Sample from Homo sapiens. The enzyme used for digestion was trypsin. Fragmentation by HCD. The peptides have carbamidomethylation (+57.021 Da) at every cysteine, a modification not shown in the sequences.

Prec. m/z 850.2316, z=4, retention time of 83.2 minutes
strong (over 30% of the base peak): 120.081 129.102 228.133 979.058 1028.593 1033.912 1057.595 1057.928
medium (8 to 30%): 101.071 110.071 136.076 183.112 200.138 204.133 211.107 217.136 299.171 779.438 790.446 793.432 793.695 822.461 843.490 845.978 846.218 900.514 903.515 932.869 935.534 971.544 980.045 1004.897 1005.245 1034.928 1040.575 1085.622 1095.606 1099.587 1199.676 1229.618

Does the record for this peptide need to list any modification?
Modifications to report: none.

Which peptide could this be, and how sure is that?
INASTDSLAKDLIVSALKLIQYHLTQQTKGK (99%)

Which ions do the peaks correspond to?
- 204.133: y2
- 790.446: y7
- 903.515: y8
- 1040.575: y9
- 779.438: y13++
- 843.490: y14++
- 935.534: y16++
- 979.058: y17++
- 1028.593: y18++
- 932.869: y25+++
- 1004.897: y27+++
- 1033.912: y28+++
- 1057.595: y29+++
- 1095.606: y30+++
- 228.133: b2
- 299.171: b3
- 1229.618: b12
- 129.102: y1-H2O
- 211.107: b2-NH3
- 200.138: a2
- 845.978: precursor-NH3++++
- 101.071: immonium Q
- 110.071: immonium H
- 136.076: immonium Y
- 1057.928: y29+++ isotope

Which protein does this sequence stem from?
A-kinase anchor protein 4 (AKAP4, Q5JQC9), residues 533 to 563.

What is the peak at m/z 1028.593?
The ion y18++ accounts for m/z 1028.593: the last 18 residues (VSALKLIQYHLTQQTKGK), charge 2+.